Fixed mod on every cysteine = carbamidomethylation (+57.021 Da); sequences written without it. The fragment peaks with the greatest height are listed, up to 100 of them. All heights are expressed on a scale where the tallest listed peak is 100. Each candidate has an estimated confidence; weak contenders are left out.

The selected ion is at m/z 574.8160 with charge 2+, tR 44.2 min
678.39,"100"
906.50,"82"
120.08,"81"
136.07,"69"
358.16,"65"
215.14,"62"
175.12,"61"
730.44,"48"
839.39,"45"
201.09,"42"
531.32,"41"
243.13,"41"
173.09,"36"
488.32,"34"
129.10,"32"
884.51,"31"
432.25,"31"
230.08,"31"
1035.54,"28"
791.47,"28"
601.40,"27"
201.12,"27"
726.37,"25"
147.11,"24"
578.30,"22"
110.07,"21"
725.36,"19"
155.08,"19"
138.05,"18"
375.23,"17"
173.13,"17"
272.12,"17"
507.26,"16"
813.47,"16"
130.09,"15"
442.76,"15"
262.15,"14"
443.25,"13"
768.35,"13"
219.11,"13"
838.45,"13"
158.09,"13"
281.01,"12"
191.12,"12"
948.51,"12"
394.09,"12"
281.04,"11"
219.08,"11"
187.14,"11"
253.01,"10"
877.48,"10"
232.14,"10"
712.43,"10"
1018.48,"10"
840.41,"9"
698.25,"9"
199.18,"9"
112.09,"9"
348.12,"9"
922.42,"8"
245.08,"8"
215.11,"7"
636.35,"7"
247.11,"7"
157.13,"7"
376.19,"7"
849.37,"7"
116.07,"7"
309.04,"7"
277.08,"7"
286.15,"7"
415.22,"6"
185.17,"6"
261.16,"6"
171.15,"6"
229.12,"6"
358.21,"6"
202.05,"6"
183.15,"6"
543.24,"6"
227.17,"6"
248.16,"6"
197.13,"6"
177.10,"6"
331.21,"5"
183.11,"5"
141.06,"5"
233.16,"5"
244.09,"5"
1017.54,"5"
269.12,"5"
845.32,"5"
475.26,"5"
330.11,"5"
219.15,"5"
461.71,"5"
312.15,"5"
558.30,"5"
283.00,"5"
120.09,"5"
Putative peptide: IEDIFVTVGR (almost certain)
Modifications: none
Calculated monoisotopic mass: 1147.6237 Da
Precursor mass error: -5.5 ppm
Cleavages seen: 9 of 9
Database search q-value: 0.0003
Precursor neutral mass: 1147.617 Da
Identified fragments:
175.12	y1
232.14	y2
331.21	y3
432.25	y4
531.32	y5
678.39	y6
791.47	y7
906.50	y8
1035.54	y9
243.13	b2
358.16	b3
158.09	y1-NH3
215.11	y2-NH3
415.22	y4-NH3
1017.54	y9-H2O
215.14	a2
376.19	internal-DIF
112.09	R-NH3 immonium
120.08	F immonium

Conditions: The protease used was trypsin. The spectra come from Orbitrap Exploris 480, and fragmentation was by HCD.